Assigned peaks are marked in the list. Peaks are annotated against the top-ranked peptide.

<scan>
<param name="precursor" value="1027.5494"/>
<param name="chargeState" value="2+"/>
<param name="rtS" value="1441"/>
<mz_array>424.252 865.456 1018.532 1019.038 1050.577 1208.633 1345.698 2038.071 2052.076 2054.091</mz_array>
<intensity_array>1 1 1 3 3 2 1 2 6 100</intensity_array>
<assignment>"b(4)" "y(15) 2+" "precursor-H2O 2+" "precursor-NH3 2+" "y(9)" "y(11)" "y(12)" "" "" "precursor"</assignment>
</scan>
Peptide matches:
#1 NPLVWVHASPEHVVVTRN (90%)
Elemental formula: C93H144N28O25
Calculated monoisotopic mass: 2053.0857 Da
Precursor mass error: -0.7 ppm
Explained intensity: 94%
Protein: Inter-alpha-trypsin inhibitor heavy chain H4 (ITIH4, Q14624)
Protein's organism: Homo sapiens
Termini: one end was not made by the enzyme
Residues the ladder does not order: N1-L3, W5-V6, A8-S9, P10-N18

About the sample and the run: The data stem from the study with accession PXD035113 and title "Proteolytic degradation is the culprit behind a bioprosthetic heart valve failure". Origin (species): Homo sapiens. Leaflet tissue homogenised in T-PER with protease inhibitors, acetone precipitation, urea, DTT/iodoacetamide, trypsin digestion, C18 ZipTip desalting; nanoUHPLC C18 (Bruker Fifteen column), timsTOF Pro DDA-PASEF, positive mode. Digestion of the proteins employed trypsin.